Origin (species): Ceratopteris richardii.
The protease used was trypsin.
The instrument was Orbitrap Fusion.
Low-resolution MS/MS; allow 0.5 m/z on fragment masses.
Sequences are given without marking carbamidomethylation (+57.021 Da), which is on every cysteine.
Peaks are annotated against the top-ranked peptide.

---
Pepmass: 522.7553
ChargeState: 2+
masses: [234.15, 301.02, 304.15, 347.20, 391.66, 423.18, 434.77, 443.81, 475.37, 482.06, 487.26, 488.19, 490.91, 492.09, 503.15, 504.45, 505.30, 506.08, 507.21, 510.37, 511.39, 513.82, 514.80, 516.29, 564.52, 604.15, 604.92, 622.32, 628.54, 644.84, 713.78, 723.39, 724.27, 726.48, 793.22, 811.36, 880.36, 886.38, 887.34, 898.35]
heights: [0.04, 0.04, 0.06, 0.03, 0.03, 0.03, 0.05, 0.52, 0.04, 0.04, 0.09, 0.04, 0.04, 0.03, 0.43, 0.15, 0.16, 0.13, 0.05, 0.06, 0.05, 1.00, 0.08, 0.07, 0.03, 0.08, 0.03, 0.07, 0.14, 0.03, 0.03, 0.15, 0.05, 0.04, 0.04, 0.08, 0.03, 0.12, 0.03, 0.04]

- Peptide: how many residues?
  A total of 9 residues.

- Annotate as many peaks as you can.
  234.15 -> y2, 304.15 -> b3-H2O, 347.20 -> y3, 423.18 -> b4, 443.81 -> y7(2+), 475.37 -> y4, 487.26 -> y8(2+), 513.82 -> precursor-H2O(2+), 622.32 -> y5, 723.39 -> y6, 724.27 -> y6+i, 811.36 -> b7, 880.36 -> b8-H2O, 886.38 -> y7, 887.34 -> y7+i, 898.35 -> b8

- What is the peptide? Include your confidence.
  ASYTM(ox)QLSK, 99%

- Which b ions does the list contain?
  b4, b7 and b8.

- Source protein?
  Elongation factor G, chloroplastic (KP509_04G106300, A0A8T2UVZ8), residues 753 to 761.